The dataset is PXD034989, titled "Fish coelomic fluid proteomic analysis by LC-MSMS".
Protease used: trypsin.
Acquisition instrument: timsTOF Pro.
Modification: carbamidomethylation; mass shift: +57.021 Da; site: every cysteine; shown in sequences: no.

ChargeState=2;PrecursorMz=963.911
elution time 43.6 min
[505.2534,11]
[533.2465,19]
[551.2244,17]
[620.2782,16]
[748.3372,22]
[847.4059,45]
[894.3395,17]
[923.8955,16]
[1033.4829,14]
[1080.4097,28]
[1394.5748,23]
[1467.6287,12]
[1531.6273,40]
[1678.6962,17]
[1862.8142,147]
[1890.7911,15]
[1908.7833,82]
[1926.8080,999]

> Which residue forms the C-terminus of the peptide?
Residue: arginine (R).

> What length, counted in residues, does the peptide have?
It contains 15 residues.

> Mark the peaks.
551.22 -> y4; 894.34 -> y7; 1080.41 -> y8; 1394.57 -> y11; 1531.63 -> y12; 1678.70 -> y13; 533.25 -> b4; 620.28 -> b5; 748.34 -> b6; 847.41 -> b7; 1033.48 -> b8; 1467.63 -> y12-CH4SO; 505.25 -> a4; 1926.81 -> precursor

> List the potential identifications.
FTFHSQVWNNDNDM(ox)R
Certainty: 0.99
Runners-up: nothing close

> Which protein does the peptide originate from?
Prostaglandin D2 synthase b, tandem duplicate 1 (LOC116038036, A0A8C9X7M2, Sander lucioperca), residues 100 to 114.

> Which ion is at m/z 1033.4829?
The ion b8 gives the peak at m/z 1033.4829; it corresponds to the first 8 residues (FTFHSQVW), charge 1+.

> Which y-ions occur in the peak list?
y4, y7, y8, y11, y12 and y13.

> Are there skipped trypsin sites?
Zero.